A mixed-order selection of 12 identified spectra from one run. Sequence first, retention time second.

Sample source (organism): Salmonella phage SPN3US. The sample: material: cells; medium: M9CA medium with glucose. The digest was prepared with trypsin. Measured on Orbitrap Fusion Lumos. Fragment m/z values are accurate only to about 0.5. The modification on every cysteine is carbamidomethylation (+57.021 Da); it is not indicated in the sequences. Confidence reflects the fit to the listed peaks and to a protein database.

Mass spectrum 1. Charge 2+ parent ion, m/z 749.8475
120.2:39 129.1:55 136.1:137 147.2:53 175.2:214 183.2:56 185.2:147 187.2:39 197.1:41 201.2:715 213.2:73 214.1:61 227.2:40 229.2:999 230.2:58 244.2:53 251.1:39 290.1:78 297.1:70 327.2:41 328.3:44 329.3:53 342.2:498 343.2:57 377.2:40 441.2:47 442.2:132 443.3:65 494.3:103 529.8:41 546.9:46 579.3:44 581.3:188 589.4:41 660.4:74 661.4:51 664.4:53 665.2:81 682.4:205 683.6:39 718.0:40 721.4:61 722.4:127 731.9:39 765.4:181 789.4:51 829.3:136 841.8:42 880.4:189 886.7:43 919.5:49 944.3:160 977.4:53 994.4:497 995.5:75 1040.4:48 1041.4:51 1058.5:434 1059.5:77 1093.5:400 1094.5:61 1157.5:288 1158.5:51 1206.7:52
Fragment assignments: 175.2 (y1 +R); 290.1 (y2 +D); 494.3 (y4 +GF); 581.3 (y5 +S); 682.4 (y6 +T); 829.3 (y7 +M(+15.99)); 944.3 (y8 +D); 1058.5 (y9 +N); 529.8 (y9++); 1157.5 (y10 +V); 579.3 (y10++); 229.2 (b2 +DL); 342.2 (b3 +I); 441.2 (b4 +V); 664.4 (y6-H2O); 665.2 (y6-NH3); 1040.4 (y9-H2O); 1041.4 (y9-NH3); 201.2 (a2); 789.4 (a7); 120.2 (F immonium); 683.6 (y6 iso1); 1059.5 (y9 iso1); 1158.5 (y10 iso1)
Candidates, best first:
1. DLIVNDM(+15.99)TSGFDR (secure, 99%)
Eluted at 61.7 min

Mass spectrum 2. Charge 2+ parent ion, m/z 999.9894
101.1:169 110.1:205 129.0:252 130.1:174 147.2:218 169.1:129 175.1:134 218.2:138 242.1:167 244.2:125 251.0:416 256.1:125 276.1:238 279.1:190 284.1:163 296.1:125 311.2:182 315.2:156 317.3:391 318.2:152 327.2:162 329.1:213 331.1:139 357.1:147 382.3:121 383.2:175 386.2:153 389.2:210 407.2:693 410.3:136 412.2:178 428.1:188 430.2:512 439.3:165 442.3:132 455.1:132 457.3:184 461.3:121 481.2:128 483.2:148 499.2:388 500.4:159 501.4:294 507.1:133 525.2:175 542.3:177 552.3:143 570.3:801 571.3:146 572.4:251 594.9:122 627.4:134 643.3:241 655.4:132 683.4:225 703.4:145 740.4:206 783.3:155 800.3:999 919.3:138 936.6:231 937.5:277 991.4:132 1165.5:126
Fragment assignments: 147.2 (y1 +K); 318.2 (y3 +GN); 703.4 (y7); 800.3 (y8 +P); 937.5 (y9 +H); 1165.5 (y11 +DI); 740.4 (y14++ +SVQ); 279.1 (b2 +MF); 407.2 (b3 +Q); 129.0 (y1-H2O); 244.2 (y2-NH3); 499.2 (y5-H2O); 251.0 (a2); 389.2 (y4 or b3-H2O); 110.1 (H immonium); 500.4 (y5-H2O iso1)
Candidates, best first:
1. MFQLSVQDIHPGEQAGNK (secure, 99%)
Eluted at 58.8 min

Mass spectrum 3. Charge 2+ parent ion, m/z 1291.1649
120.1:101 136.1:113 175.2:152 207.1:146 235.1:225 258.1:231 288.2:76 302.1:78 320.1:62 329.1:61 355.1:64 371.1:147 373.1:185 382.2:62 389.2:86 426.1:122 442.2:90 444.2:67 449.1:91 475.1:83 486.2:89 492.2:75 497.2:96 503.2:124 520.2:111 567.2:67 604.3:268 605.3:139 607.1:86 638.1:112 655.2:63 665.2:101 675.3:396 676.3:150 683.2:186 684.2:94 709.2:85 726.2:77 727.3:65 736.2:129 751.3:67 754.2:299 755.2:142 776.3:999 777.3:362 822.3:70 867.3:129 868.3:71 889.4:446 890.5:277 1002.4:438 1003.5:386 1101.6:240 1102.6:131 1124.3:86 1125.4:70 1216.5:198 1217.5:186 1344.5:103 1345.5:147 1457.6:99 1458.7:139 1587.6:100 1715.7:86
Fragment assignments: 175.2 (y1 +R); 288.2 (y2 +L); 389.2 (y3 +T); 503.2 (y4 +N); 604.3 (y5 +T); 675.3 (y6 +A); 776.3 (y7 +T); 889.4 (y8 +I); 1002.4 (y9 +L); 1101.6 (y10 +V); 1216.5 (y11 +D); 1344.5 (y12 +Q); 1457.6 (y13 +L); 235.1 (b2 +AY); 382.2 (b3 +F); 497.2 (b4 +D); 683.2 (b6 +GE); 754.2 (b7 +A); 867.3 (b8 +I); 1124.3 (b10 +QE); 371.1 (y3-H2O); 486.2 (y4-NH3); 665.2 (b6-H2O); 736.2 (b7-H2O); 207.1 (a2); 655.2 (a6); 726.2 (a7); 120.1 (F immonium); 136.1 (Y immonium); 605.3 (y5 iso1); 676.3 (y6 iso1); 684.2 (b6 iso1); 755.2 (b7 iso1); 777.3 (y7 iso1); 868.3 (b8 iso1); 890.5 (y8 iso1); 1102.6 (y10 iso1); 1125.4 (b10 iso1); 1217.5 (y11 iso1)
Candidates, best first:
1. AYFDGEAIQELQDVLITATNTLR (secure, 99%)
Eluted at 135.5 min

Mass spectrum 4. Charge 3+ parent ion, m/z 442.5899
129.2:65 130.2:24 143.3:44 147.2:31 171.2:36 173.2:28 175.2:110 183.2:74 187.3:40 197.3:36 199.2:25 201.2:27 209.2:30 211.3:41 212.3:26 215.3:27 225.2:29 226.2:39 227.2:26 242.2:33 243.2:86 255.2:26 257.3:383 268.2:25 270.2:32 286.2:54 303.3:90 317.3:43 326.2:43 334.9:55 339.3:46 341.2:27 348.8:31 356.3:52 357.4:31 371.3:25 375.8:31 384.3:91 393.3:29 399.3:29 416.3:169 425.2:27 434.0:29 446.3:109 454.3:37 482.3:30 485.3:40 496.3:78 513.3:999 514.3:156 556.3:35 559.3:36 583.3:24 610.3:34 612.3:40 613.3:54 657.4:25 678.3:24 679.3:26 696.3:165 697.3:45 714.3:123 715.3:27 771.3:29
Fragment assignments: 175.2 (y1 +R); 303.3 (y2 +Q); 416.3 (y3 +L); 513.3 (y4 +P); 257.3 (y4++); 612.3 (y5 +V); 243.2 (b2 +NK); 356.3 (b3 +I); 485.3 (b4 +E); 556.3 (b5 +A); 613.3 (b6 +G); 714.3 (b7 +T); 286.2 (y2-NH3); 339.3 (b3-NH3); 514.3 (y4 iso1); 715.3 (b7 iso1)
Candidates, best first:
1. NKIEAGTVPLQR (secure, 99%)
Eluted at 41.1 min

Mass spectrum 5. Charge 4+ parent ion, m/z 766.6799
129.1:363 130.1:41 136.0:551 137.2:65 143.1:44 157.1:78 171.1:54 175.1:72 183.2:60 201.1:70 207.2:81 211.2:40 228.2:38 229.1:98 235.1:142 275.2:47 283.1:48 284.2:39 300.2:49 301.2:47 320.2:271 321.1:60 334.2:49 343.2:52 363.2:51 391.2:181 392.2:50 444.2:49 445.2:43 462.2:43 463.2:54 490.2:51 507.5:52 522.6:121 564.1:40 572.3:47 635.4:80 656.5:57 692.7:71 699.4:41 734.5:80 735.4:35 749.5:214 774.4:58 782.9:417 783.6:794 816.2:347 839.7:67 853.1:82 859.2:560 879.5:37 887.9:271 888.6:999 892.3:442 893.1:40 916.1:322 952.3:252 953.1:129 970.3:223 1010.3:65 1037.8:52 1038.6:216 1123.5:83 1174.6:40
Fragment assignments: 175.1 (y1 +R); 699.4 (y7); 507.5 (y10++ +GTR); 656.5 (y13++ +ANI); 734.5 (y15++ +GV); 522.6 (y16+++ +P); 839.7 (y17++ +L); 887.9 (y18++ +P); 952.3 (y19++ +K); 1038.6 (y21++ +GD); 1123.5 (y23++ +GL); 749.5 (y23+++); 816.2 (y25+++ +VT); 859.2 (y26+++ +E); 892.3 (y27+++ +V); 320.2 (b3 +GVY); 391.2 (b4 +A); 490.2 (b5 +V); 129.1 (a2); 782.9 (y16++ or y24+++); 136.0 (Y immonium); 392.2 (b4 iso1)
Candidates, best first:
1. GVYAVEVTGLGDKPLPGVANIGTRPTVAGVR (secure, 99%)
Eluted at 72.7 min

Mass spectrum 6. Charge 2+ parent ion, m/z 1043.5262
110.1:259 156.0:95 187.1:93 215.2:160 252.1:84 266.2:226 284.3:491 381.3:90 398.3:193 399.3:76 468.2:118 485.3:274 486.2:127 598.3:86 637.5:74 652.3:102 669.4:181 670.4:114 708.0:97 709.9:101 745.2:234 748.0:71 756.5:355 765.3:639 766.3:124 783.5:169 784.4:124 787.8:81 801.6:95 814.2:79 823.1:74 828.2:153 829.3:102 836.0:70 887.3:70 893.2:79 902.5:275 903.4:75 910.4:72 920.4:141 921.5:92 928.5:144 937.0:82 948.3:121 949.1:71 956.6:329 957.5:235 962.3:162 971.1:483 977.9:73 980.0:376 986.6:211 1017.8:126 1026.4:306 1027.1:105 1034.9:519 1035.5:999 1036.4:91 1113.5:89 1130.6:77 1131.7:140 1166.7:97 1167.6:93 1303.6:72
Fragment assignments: 284.3 (y2 +HK); 398.3 (y3 +N); 485.3 (y4 +S); 598.3 (y5 +L); 669.4 (y6 +A); 783.5 (y7 +N); 920.4 (y8 +H); 1130.6 (y10 +PL); 708.0 (y12++ +RQ); 765.3 (y13++ +N); 887.3 (y15++ +ED); 215.2 (b2 +DV); 956.6 (b8); 1166.7 (b10 +PL); 1303.6 (b11 +H); 801.6 (b14++ +NAL); 266.2 (y2-H2O); 381.3 (y3-NH3); 468.2 (y4-NH3); 902.5 (y8-H2O); 836.0 (b15-H2O++); 187.1 (a2); 928.5 (a8); 1034.9 (precursor-H2O++); 110.1 (H immonium); 921.5 (y8 iso1); 957.5 (b8 iso1)
Candidates, best first:
1. DVVEDNRQPLHNALSNHK (secure, 99%)
Eluted at 50.0 min

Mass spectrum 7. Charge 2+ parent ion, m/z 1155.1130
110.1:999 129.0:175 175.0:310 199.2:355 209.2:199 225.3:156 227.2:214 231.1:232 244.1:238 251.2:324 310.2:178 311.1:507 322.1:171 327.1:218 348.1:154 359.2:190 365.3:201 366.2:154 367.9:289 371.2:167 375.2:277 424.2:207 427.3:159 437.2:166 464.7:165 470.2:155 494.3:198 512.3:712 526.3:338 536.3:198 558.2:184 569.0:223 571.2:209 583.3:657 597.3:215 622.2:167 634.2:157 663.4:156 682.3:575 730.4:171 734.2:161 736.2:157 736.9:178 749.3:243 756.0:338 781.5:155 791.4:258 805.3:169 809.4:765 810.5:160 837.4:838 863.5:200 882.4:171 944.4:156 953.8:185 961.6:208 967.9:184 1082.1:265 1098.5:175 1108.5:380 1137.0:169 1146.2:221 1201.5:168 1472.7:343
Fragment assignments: 375.2 (y3 +LDK); 512.3 (y4 +H); 583.3 (y5 +A); 781.5 (y7 +VV); 882.4 (y8 +T); 1108.5 (y10 +PE); 1472.7 (y14); 736.9 (y14++); 1098.5 (y20++); 227.2 (b2 +LI); 470.2 (b4 +DQ); 571.2 (b5 +T); 837.4 (b7 +EH); 1201.5 (b11); 1082.1 (b20++); 129.0 (y1-H2O); 244.1 (y2-H2O); 494.3 (y4-H2O); 209.2 (b2-H2O); 199.2 (a2); 809.4 (a7); 682.3 (y6 or b6-H2O); 1146.2 (precursor-H2O++); 110.1 (H immonium)
Candidates, best first:
1. LIDQTEHPGPLPETVVAHLDK (secure, 99%)
Eluted at 60.6 min

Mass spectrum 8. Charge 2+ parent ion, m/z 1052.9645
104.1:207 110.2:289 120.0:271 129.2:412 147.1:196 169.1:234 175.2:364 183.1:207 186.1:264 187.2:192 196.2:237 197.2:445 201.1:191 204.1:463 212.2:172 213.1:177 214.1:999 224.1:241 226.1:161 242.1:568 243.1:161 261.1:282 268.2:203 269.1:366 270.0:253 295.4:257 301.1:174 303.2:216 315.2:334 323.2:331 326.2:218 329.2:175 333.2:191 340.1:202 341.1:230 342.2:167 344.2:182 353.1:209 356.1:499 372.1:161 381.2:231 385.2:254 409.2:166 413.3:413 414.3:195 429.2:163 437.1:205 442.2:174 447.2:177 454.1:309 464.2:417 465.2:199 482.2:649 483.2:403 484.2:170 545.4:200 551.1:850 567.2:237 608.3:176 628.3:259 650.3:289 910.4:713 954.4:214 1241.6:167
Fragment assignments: 147.1 (y1 +K); 204.1 (y2 +G); 333.2 (y3 +E); 464.2 (y4 +M); 551.1 (y5 +S); 650.3 (y6 +V); 910.4 (y8 +PY); 1241.6 (y11 +SDE); 242.1 (b2 +QI); 129.2 (y1-H2O); 186.1 (y2-H2O); 315.2 (y3-H2O); 447.2 (y4-NH3); 224.1 (b2-H2O); 356.1 (b3-NH3); 214.1 (a2); 104.1 (M immonium); 120.0 (F immonium)
Candidates, best first:
1. QIMGFGETSDEPYVSMEGK (secure, 99%)
Eluted at 67.4 min

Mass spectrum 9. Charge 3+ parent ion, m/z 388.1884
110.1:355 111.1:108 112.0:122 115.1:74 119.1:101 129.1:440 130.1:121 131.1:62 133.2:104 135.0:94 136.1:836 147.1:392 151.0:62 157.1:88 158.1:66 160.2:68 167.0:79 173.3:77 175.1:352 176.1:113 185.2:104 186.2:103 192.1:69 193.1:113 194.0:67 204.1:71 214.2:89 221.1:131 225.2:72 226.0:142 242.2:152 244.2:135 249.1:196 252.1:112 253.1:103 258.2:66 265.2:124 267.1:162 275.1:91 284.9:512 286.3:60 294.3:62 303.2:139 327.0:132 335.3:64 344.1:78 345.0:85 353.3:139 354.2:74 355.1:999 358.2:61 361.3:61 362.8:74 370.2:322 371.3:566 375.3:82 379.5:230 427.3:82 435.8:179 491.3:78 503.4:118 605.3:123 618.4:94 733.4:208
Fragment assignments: 147.1 (y1 +K); 303.2 (y2 +R); 503.4 (y4 +SI); 252.1 (y4++); 618.4 (y5 +D); 733.4 (y6 +D); 435.8 (y7++ +H); 129.1 (y1-H2O); 286.3 (y2-NH3); 275.1 (b2-H2O); 265.2 (a2); 110.1 (H immonium); 136.1 (Y immonium)
Candidates, best first:
1. YEHDDSIRK (secure, 99%)
Eluted at 32.8 min

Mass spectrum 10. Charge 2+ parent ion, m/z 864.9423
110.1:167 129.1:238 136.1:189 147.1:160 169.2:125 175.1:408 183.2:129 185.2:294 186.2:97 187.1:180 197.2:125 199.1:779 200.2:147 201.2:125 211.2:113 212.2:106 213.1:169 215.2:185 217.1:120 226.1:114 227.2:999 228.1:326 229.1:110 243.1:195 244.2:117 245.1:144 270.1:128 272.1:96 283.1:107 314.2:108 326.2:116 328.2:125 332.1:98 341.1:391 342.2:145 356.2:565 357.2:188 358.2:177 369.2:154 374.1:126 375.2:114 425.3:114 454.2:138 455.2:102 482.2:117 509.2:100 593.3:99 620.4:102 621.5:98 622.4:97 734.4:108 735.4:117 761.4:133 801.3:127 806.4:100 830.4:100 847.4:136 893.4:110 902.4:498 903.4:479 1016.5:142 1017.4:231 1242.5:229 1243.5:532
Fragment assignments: 175.1 (y1 +R); 620.4 (y5); 734.4 (y6 +N); 902.4 (y8 +PA); 1016.5 (y9 +N); 1242.5 (y11 +PE); 227.2 (b2 +LL); 356.2 (b3 +E); 199.1 (a2); 328.2 (a3); 357.2 (b3 iso1)
Candidates, best first:
1. LLEMPENPANAQFVR (secure, 99%)
Eluted at 68.2 min

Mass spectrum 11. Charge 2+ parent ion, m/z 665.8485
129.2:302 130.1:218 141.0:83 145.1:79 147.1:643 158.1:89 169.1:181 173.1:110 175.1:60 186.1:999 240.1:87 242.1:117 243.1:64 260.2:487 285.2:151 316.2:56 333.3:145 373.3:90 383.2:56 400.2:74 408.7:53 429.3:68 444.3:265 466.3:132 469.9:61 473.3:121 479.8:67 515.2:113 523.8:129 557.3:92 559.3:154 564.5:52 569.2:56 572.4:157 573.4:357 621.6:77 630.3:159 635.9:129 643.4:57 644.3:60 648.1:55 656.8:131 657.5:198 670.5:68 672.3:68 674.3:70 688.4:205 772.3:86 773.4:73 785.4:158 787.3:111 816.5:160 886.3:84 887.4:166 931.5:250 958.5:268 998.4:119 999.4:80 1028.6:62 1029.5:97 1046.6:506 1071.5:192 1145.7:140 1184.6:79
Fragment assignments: 147.1 (y1 +K); 260.2 (y2 +L); 373.3 (y3 +I); 444.3 (y4 +A); 559.3 (y5 +D); 688.4 (y6 +E); 816.5 (y7 +K); 408.7 (y7++); 931.5 (y8 +D); 466.3 (y8++); 1046.6 (y9 +D); 523.8 (y9++); 1145.7 (y10 +V); 573.4 (y10++); 630.3 (y11++ +N); 186.1 (b2 +AN); 285.2 (b3 +V); 400.2 (b4 +D); 515.2 (b5 +D); 643.4 (b6 +K); 772.3 (b7 +E); 887.4 (b8 +D); 958.5 (b9 +A); 479.8 (b9++); 1071.5 (b10 +I); 1184.6 (b11 +L); 129.2 (y1-H2O); 242.1 (y2-H2O); 670.5 (y6-H2O); 1028.6 (y9-H2O); 1029.5 (y9-NH3); 564.5 (y10-H2O++); 169.1 (b2-NH3); 383.2 (b4-NH3); 158.1 (a2); 656.8 (precursor-H2O++)
Candidates, best first:
1. ANVDDKEDAILK (secure, 99%)
Eluted at 47.2 min

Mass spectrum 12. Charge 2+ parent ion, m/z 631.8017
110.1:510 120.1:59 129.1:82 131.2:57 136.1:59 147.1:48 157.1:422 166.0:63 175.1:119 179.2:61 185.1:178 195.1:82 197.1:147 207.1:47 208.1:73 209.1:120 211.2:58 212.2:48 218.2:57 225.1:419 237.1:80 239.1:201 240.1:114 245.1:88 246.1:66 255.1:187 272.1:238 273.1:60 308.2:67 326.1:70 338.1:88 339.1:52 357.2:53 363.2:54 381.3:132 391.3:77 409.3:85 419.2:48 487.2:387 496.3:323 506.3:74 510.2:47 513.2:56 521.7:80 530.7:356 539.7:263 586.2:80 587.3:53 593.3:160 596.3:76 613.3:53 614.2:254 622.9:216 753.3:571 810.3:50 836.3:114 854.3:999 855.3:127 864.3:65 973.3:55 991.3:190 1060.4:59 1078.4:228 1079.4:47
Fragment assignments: 175.1 (y1 +R); 419.2 (y3 +FP); 506.3 (y4 +S); 593.3 (y5 +S); 753.3 (y6 +C); 854.3 (y7 +T); 1078.4 (y9 +SH); 539.7 (y9++); 596.3 (y10++ +L); 185.1 (b2 +AL); 409.3 (b4 +SH); 510.2 (b5 +T); 836.3 (y7-H2O); 1060.4 (y9-H2O); 530.7 (y9-H2O++); 391.3 (b4-H2O); 157.1 (a2); 255.1 (y2-NH3 or b3-NH3); 272.1 (y2 or b3); 487.2 (y8-H2O++ or b9-H2O++); 496.3 (y8++ or b9++); 991.3 (y8 or b9); 622.9 (precursor-H2O++); 110.1 (H immonium); 120.1 (F immonium); 855.3 (y7 iso1); 1079.4 (y9 iso1)
Candidates, best first:
1. ALSHTCSSFPR (secure, 99%)
Eluted at 32.4 min